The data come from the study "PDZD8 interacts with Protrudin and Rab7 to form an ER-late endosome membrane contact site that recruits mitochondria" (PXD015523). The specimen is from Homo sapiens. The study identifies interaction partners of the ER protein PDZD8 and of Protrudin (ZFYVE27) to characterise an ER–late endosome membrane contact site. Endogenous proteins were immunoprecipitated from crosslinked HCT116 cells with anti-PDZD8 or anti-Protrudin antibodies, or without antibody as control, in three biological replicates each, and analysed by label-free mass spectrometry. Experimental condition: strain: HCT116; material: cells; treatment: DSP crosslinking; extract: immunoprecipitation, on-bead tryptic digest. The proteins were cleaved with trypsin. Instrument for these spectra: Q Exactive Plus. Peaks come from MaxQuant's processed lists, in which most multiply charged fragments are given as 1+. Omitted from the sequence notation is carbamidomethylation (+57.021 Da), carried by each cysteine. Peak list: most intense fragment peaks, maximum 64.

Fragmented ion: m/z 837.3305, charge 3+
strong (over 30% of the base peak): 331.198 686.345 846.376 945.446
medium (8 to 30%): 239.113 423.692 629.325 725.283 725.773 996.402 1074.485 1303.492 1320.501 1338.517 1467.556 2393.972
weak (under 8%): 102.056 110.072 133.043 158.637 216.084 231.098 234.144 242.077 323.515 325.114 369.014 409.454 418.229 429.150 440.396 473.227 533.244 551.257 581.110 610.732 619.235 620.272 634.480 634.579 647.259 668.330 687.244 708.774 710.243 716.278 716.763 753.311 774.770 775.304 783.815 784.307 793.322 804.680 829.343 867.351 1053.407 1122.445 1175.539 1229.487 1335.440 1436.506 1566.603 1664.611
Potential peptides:
#1 HTPNTSDNEGS(+79.97)DTEVCGPNSPSK (prob. 98%)
Modifications: phosphorylation on S11 | Molecular formula: C95H149N30O46PS | Theoretical neutral mass: 2508.9701 Da | Matched intensity: 78% | Backbone bonds with an ion: 15 of 22 | Protein match: PDZ domain-containing protein 8 (PDZD8, Q8NEN9) | Residues: 970-992 | Protein's organism: Homo sapiens | Observed mass: 2508.970 Da
Peaks accounted for: imm E (102.06), imm H (110.07), imm C(cam) (133.04), internal TE (231.10), y2+ (234.14), b2+ (239.11), y3+ (331.20), y4+ (418.23), y8++ (423.69), y9++ (473.23), b5-H2O+ (533.24), b5+ (551.26), b12-H3PO4++ (619.24), b6-H2O+ (620.27), y6+ (629.33), y7-H2O+ (668.33), y7+ (686.35), b13-NH3++ (710.24), b7+ (753.31), b15-H3PO4++ (783.82), parent-H3PO4+++ (804.68), y8-NH3+ (829.34), y8+ (846.38), b8+ (867.35), y9+ (945.45), b9+ (996.40), b10+ (1053.41), y10+ (1074.49), b11-H3PO4+ (1122.45), y11+ (1175.54), b12+ (1335.44), b13-H3PO4+ (1338.52), b13+ (1436.51), b14-H3PO4+ (1467.56), b15+ (1664.61)